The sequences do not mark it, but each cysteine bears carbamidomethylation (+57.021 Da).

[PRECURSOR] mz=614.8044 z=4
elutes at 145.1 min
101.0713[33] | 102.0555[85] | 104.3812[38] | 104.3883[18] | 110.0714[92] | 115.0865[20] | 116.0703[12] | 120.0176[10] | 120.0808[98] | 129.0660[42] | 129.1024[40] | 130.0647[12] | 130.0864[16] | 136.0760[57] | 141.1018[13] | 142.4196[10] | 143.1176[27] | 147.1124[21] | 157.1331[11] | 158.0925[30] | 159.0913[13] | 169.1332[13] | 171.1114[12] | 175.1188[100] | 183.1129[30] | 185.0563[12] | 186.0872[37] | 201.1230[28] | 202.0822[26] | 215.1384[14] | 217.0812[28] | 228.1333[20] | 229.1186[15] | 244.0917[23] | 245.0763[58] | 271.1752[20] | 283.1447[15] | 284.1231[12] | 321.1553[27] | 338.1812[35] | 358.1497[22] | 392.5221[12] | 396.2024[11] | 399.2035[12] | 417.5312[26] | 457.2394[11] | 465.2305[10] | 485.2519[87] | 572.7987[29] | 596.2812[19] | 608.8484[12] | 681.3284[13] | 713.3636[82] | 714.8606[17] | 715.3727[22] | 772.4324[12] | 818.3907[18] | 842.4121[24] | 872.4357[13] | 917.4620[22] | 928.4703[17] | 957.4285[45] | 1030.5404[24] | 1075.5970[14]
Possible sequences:
- GAGLSAHSHVIGGLNGADEVEFYR [0.99]
Precursor error: +0.2 ppm
Share of listed intensity explained: 71%
Bond coverage: 15 of 23
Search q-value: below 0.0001
Order not fixed by the main ion series: G1-A2, L4-A6, H7-S8, L14-G16, V20-E21
Marked peaks:
101.0713[33] = a2 | 102.0555[85] = imm E | 104.3812[38] = ? | 104.3883[18] = ? | 110.0714[92] = imm H | 115.0865[20] = ? | 116.0703[12] = ? | 120.0176[10] = ? | 120.0808[98] = imm F | 129.0660[42] = b2 | 129.1024[40] = ? | 130.0647[12] = ? | 130.0864[16] = ? | 136.0760[57] = imm Y | 141.1018[13] = ? | 142.4196[10] = ? | 143.1176[27] = int GL-CO | 147.1124[21] = ? | 157.1331[11] = ? | 158.0925[30] = a3 | 159.0913[13] = ? | 169.1332[13] = ? | 171.1114[12] = int GL | 175.1188[100] = y1 | 183.1129[30] = int LS-H2O | 185.0563[12] = ? | 186.0872[37] = b3 | 201.1230[28] = int LS | 202.0822[26] = ? | 215.1384[14] = ? | 217.0812[28] = int DE-CO | 228.1333[20] = int LN | 229.1186[15] = int EV | 244.0917[23] = int GAD | 245.0763[58] = int DE | 271.1752[20] = ? | 283.1447[15] = ? | 284.1231[12] = ? | 321.1553[27] = y2-NH3 | 338.1812[35] = y2 | 358.1497[22] = ? | 392.5221[12] = ? | 396.2024[11] = ? | 399.2035[12] = ? | 417.5312[26] = ? | 457.2394[11] = b6 | 465.2305[10] = ? | 485.2519[87] = y3 | 572.7987[29] = b13++ | 596.2812[19] = y4-H2O | 608.8484[12] = ? | 681.3284[13] = b8 | 713.3636[82] = y5 | 714.8606[17] = b16++ | 715.3727[22] = ? | 772.4324[12] = ? | 818.3907[18] = b9 | 842.4121[24] = y6 | 872.4357[13] = b19++ | 917.4620[22] = b10 | 928.4703[17] = ? | 957.4285[45] = y7 | 1030.5404[24] = b11 | 1075.5970[14] = ?

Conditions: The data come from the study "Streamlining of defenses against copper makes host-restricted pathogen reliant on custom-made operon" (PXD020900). The sample analysed here came from Bordetella bronchiseptica. Sample conditions: material: cells; medium: Stainer-Scholte medium. For digestion, trypsin was used. MS instrument: Q Exactive.